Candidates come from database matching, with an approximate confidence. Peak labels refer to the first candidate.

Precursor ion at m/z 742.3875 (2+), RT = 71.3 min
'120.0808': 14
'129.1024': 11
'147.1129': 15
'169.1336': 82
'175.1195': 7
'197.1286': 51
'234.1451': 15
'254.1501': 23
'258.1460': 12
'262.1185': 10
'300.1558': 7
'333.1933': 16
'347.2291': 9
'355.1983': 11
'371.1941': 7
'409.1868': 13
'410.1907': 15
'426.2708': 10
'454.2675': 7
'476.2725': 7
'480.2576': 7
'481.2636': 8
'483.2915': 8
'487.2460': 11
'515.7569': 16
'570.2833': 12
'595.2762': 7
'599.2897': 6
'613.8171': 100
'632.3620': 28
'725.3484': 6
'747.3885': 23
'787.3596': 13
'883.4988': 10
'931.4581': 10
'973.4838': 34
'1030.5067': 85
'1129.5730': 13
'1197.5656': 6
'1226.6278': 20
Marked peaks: y1 at 147.1129 | y2 at 234.1451 | y3 at 347.2291 | y4 at 476.2725 | y6 at 632.3620 | y7 at 747.3885 | y9 at 973.4838 | y9^2+ at 487.2460 | y10 at 1030.5067 | y10^2+ at 515.7569 | y11 at 1129.5730 | y12 at 1226.6278 | y12^2+ at 613.8171 | b3 at 258.1460 | b4 at 355.1983 | b5 at 454.2675 | y1-H2O at 129.1024 | a5 at 426.2708 | internal PV-CO at 169.1336 | internal PV at 197.1286 | internal PVG at 254.1501 | internal PVGPEN[Deamidated] at 595.2762
Potential peptides:
* SGLPVGPEN[Deamidated]GVELSK (99%)
PTMs: deamidation on N9; Monoisotopic mass: 1482.7566 Da; Error: +2.6 ppm; Neutral mass: 1482.760 Da; Residues whose order the peaks leave open: S1-L3, P7-E8, G10-V11

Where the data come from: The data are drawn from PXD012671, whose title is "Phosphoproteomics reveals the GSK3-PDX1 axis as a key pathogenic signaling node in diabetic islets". Organisms in this study: Homo sapiens and Mus musculus. Recorded for this sample: material: pancreatic islets. Proteins were proteolysed with trypsin. Acquisition: HCD on Q Exactive.